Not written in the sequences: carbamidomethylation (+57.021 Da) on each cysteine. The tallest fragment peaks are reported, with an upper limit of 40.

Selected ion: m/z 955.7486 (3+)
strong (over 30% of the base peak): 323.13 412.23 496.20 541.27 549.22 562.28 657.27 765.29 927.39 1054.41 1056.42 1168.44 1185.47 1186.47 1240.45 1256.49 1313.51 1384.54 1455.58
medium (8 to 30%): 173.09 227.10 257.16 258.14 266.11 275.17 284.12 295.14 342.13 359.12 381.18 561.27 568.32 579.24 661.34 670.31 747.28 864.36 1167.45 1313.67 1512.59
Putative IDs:
1. EGPGPEDTVQDNLGAAGAEEEQ[Deamidated]EEHQK | 0.30
2. EGPGPEDTVQDN[Deamidated]LGAAGAEEEQEEHQK | 0.20
3. EGPGPEDTVQ[Deamidated]DNLGAAGAEEEQEEHQK | 0.05
The peaks do not settle the modification site.
Labelled peaks for the leading candidate:
- y2-H2O, 257.16
- y2-NH3, 258.14
- b3-H2O, 266.11
- y2, 275.17
- b3, 284.12
- b4-H2O, 323.13
- internal-PED, 342.13
- internal-PGPE, 381.18
- y3, 412.23
- internal-PGPED, 496.20
- y4, 541.27
- b6-H2O, 549.22
- y5, 670.31
- b8-H2O, 765.29
- b9-H2O, 864.36
- y9, 1186.47

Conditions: Sample from Homo sapiens. Sample conditions: clinical group: histologically normal; time: adult; material: CD8+ T cells; extract: basic reversed-phase peptide fractionation; method: basic reversed-phase fractionation, LTQ Orbitrap Elite; fraction: 10. Enzyme: trypsin. Ion dissociation was performed by HCD.